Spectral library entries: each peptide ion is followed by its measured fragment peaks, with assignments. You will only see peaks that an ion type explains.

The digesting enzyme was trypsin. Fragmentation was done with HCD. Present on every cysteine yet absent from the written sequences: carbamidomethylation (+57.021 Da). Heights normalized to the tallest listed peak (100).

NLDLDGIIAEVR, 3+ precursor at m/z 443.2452
157.133 13 int IA-CO
158.092 13 y_1-NH3
173.092 5 int AE-CO
175.118 34 y_1
185.128 10 int IA
200.138 31 a_2
201.086 10 int AE
201.123 26 int LD-CO
211.107 9 b_2-NH3
228.133 17 b_2
229.117 11 int LD
257.159 14 y_2-NH3
274.186 100 y_2
286.138 6 int LDG
343.159 8 b_3
385.215 6 y_3-H2O
403.228 32 y_3
457.236 4 y_4-NH3
474.265 93 y_4
587.348 44 y_5
628.289 5 b_6
ID confidence: 99%

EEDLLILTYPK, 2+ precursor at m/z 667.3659
102.054 14 a_1
129.101 37 y_1-H2O
130.085 15 y_1-NH3
136.075 65 Imm-Y
147.112 24 y_1
199.179 18 int LL-CO
201.122 23 int DL-CO
215.138 9 int LT
226.153 22 y_2-H2O
227.174 17 int LL
229.117 16 int DL
231.095 21 a_2
241.080 50 b_2-H2O
244.164 100 y_2
310.210 12 int ILT-H2O
328.221 8 int ILT
356.106 49 b_3-H2O
374.116 8 b_3
407.226 27 y_3
469.190 28 b_4-H2O
508.274 15 y_4
621.356 27 y_5
734.440 28 y_6
847.524 12 y_7
ID confidence: 99%